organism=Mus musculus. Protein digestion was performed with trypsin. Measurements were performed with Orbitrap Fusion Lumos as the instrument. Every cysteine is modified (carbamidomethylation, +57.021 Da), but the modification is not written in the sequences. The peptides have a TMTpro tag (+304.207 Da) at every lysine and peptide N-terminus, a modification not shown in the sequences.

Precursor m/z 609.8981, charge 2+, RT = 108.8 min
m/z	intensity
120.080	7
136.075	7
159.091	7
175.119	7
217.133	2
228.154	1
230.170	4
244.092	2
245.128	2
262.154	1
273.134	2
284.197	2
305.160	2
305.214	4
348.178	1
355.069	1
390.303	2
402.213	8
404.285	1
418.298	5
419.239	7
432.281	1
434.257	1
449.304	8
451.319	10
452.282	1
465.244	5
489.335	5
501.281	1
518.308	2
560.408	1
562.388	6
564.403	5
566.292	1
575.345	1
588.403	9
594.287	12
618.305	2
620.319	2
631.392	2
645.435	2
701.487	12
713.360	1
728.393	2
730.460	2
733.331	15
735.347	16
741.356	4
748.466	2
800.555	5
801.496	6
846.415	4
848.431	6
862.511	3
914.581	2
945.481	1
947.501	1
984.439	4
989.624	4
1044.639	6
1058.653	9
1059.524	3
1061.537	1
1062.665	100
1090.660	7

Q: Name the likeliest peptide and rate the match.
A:
1. LAVLVPFR [secure, 99%]

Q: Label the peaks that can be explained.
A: 701.487 b4 | 588.403 b3 | 402.213 y3-NH3 | 175.119 y1 | 419.239 y3 | 120.080 imm. F | 801.496 y7 | 800.555 b5 | 489.335 b2 | 418.298 b1 | 305.214 intact tag | 390.303 a1 | 631.392 y5 | 730.460 y6 | 305.160 y2-NH3 | 284.197 int(AVL) | 518.308 y4 | 560.408 a3 | 501.281 y4-NH3